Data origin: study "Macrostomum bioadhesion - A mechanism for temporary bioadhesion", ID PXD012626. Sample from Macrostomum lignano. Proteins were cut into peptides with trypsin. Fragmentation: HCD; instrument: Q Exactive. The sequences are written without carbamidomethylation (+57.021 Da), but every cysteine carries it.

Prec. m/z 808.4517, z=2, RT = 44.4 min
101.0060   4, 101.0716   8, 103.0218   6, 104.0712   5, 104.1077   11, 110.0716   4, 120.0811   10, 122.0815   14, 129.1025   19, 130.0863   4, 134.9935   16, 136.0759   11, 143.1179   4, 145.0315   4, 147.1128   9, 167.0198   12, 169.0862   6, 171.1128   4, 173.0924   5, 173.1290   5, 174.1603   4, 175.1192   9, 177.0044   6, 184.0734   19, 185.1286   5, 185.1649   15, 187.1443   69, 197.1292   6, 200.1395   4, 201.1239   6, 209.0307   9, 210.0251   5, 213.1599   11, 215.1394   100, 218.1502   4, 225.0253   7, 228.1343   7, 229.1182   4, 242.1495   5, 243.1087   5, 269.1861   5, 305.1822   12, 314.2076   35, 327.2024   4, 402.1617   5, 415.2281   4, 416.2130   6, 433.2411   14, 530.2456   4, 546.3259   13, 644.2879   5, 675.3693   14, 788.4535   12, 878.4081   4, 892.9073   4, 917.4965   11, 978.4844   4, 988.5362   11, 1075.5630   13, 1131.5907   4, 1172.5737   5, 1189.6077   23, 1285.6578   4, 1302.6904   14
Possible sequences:
- TLVLNSAEIEIQSAK (99%)
Modifications: none; Monoisotopic mass: 1614.8829 Da; Error: +3.7 ppm; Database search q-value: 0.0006
Fragment matches:
- imm Q, 101.0716
- y1-H2O, 129.1025
- y1-NH3, 130.0863
- y1, 147.1128
- internal LV-CO, 185.1649
- a2, 187.1443
- b2-H2O, 197.1292
- y2-H2O, 200.1395
- y2-NH3, 201.1239
- internal LV, 213.1599
- b2, 215.1394
- y2, 218.1502
- internal LN, 228.1343
- internal IQ, 242.1495
- y3, 305.1822
- b3, 314.2076
- internal VLN, 327.2024
- internal NSAE, 402.1617
- y4-H2O, 415.2281
- y4-NH3, 416.2130
- y4, 433.2411
- y5, 546.3259
- y6, 675.3693
- y7, 788.4535
- y8, 917.4965
- y9, 988.5362
- y10, 1075.5630
- y11-NH3, 1172.5737
- y11, 1189.6077
- y12-NH3, 1285.6578
- y12, 1302.6904